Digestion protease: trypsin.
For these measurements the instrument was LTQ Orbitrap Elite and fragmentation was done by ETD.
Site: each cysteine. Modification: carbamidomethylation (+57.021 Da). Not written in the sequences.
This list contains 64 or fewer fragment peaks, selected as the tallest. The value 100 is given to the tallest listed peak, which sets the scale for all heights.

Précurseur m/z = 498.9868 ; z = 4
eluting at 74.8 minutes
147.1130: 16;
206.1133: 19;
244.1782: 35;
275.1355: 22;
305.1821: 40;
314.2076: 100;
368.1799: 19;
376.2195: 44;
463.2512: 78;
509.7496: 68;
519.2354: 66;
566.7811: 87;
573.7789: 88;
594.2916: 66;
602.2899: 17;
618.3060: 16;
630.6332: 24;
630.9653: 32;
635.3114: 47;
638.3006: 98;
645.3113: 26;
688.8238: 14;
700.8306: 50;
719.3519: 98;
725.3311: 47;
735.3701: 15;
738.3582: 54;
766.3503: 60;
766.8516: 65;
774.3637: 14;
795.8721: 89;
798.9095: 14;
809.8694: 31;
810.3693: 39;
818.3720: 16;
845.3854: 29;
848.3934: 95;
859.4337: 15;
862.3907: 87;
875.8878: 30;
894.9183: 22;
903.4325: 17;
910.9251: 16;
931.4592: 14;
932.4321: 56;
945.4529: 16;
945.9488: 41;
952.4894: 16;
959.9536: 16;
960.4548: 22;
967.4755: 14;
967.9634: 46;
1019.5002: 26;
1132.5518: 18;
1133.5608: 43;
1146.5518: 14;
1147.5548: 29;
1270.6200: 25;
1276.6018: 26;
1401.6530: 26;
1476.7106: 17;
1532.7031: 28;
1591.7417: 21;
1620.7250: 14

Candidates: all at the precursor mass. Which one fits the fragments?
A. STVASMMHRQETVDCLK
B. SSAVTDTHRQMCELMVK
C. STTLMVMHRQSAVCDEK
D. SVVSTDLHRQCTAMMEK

STVASMMHRQETVDCLK, option A. c and z ions matched to peaks: 30 for A, 5 for B, 5 for C and 3 for D.

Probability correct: 99%
Peak annotations: 147.1130: y(1)+, 735.3701: y(6)+, 244.1782: z(2)+, 519.2354: z(4)+, 618.3060: z(5)+, 719.3519: z(6)+, 848.3934: z(7)+, 1132.5518: z(9)+, 566.7811: z(9)++, 635.3114: z(10)++, 700.8306: z(11)++, 766.3503: z(12)++, 809.8694: z(13)++, 845.3854: z(14)++, 894.9183: z(15)++, 630.6332: z(16)+++, 206.1133: c(2)+, 305.1821: c(3)+, 376.2195: c(4)+, 463.2512: c(5)+, 594.2916: c(6)+, 725.3311: c(7)+, 862.3907: c(8)+, 509.7496: c(9)++, 1146.5518: c(10)+, 573.7789: c(10)++, 638.3006: c(11)++, 688.8238: c(12)++, 738.3582: c(13)++, 795.8721: c(14)++, 875.8878: c(15)++, 932.4321: c(16)++, 1133.5608: z(9)+H+, 1270.6200: z(10)+H+, 1401.6530: z(11)+H+, 1532.7031: z(12)+H+, 630.9653: z(16)+++ iso1, 766.8516: z(12)++ iso1, 810.3693: z(13)++ iso1